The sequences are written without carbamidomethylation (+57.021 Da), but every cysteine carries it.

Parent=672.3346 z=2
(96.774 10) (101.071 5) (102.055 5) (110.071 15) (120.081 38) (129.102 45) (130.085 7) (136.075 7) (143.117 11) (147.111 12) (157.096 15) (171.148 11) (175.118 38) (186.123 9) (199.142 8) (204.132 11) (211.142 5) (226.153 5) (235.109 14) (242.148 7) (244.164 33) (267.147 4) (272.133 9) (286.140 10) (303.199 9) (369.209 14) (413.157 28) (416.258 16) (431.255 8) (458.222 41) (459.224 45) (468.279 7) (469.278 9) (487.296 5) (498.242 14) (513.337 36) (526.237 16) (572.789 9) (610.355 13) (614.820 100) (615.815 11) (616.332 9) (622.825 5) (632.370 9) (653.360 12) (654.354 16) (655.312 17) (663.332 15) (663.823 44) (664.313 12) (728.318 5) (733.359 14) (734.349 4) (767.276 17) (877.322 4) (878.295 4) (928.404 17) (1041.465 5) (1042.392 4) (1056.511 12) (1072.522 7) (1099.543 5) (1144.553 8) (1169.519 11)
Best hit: DRQQAEAELQR
Posterior probability: 95%
Chemical formula: C53H90N20O21; Calculated mass: 1342.6589 Da; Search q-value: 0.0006; Observed mass: 1342.655 Da; Residues the ladder does not order: Q3-E6, A7-E8, L9-Q10
Peaks accounted for:
* 614.820 = y_10 2+
* 663.823 = p-NH3 2+
* 175.118 = y_1
* 928.404 = b_8
* 416.258 = y_3
* 663.332 = p-H2O 2+
* 272.133 = b_2
* 616.332 = y_5
* 1072.522 = y_9
* 101.071 = Q immonium
* 728.318 = b_6
* 102.055 = E immonium

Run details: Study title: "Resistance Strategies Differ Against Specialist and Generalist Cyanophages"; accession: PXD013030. Conditions of this sample: organism: Synechococcus; treatment: cyanophage infection. Protein cleavage by trypsin. Acquired on Q Exactive with HCD.